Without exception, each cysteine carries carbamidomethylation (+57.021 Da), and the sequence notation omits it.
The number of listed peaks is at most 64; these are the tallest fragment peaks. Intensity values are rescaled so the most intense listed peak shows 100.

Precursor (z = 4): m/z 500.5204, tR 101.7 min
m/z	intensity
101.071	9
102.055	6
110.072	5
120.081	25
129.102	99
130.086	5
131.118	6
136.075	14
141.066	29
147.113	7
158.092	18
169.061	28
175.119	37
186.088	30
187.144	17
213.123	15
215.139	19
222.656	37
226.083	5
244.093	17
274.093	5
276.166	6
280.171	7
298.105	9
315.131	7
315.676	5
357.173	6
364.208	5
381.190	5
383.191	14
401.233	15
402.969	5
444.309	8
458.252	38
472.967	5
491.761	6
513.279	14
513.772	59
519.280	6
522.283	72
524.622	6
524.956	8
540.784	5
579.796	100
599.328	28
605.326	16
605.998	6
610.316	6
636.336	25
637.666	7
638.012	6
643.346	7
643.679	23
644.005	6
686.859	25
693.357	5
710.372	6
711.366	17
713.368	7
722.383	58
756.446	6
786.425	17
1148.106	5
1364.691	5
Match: ANELKATIDQNLEDLRR
Reliability: high, 99%
Close rivals: n/a
Theoretical neutral mass: 1998.0494 Da
Precursor error: +1.5 ppm
Share of listed intensity explained: 65%
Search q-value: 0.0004
Observed mass: 1998.052 Da
Peak identities: y(9)++ at 579.796, y(8)++ at 522.283, y(8)-NH3++ at 513.772, y(12)++ at 722.383, y(7)++ at 458.252, y(1) at 175.119, y(3)++ at 222.656, b(2) at 186.088, b(2)-NH3 at 169.061, y(10)++ at 636.336, y(11)++ at 686.859, internal TI at 215.139, a(2) at 158.092, y(13)++ at 786.425, internal TI-CO at 187.144, internal NE at 244.093, b(7)-NH3 at 711.366, y(15)+++ at 605.326, y(6)++ at 401.233, y(8)-H2O++ at 513.279, Q immonium at 101.071, b(3)-NH3 at 298.105, y(3) at 444.309, y(13)+++ iso1 at 524.956, b(3) at 315.131, y(4)++ at 280.171, y(16)+++ at 643.346, y(13)+++ at 524.622, E immonium at 102.055, b(6)-NH3 at 610.316, internal NE-H2O at 226.083

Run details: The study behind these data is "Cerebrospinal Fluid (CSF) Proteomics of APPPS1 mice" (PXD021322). The sample derives from Mus musculus. The sample: material: cerebrospinal fluid; time: adult. The proteins underwent trypsin digestion. Fragmentation was carried out by HCD, with Q Exactive as the instrument.